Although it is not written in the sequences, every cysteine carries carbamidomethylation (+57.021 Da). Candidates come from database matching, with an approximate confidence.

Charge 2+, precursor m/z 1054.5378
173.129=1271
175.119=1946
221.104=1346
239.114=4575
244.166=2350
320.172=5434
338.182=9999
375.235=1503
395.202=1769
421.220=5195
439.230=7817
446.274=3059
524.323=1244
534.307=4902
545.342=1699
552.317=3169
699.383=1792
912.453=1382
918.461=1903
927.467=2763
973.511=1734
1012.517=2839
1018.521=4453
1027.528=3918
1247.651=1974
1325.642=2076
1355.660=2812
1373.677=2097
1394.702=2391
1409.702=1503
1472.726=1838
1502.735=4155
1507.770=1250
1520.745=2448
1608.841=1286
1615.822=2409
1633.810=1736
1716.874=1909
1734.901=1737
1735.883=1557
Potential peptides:
1) SLHTLFGDELCK[+162.0528]VASLR - 0.85
2) something unlisted - 0.15
Molecular formula: C91H150N24O31S | Error: -0.4 ppm | Explained intensity: 51% | Cleavages seen: 8 of 16 | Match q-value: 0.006 | Order taken from the database: S1-H3, G7-K12, S15-L16
Labelled peaks:
a(2) 173.129
y(1) 175.119
internal-HT-H2O 221.104
internal-HT 239.114
b(3)-H2O 320.172
b(3) 338.182
y(3) 375.235
b(4)-H2O 421.220
b(4) 439.230
y(4) 446.274
a(5) 524.323
b(5)-H2O 534.307
y(5) 545.342
b(5) 552.317
b(6) 699.383
y(11) 1409.702

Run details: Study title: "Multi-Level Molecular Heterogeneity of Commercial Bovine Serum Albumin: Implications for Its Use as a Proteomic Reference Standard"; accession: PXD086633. The sample analysed here came from Bos taurus. Conditions of this sample: material: commercial serum albumin preparation; commercial source: VWR; extract: reduced, carbamidomethylated, trypsin digest. The peptides result from digestion with trypsin. Instrument: Q Exactive; fragmentation: HCD.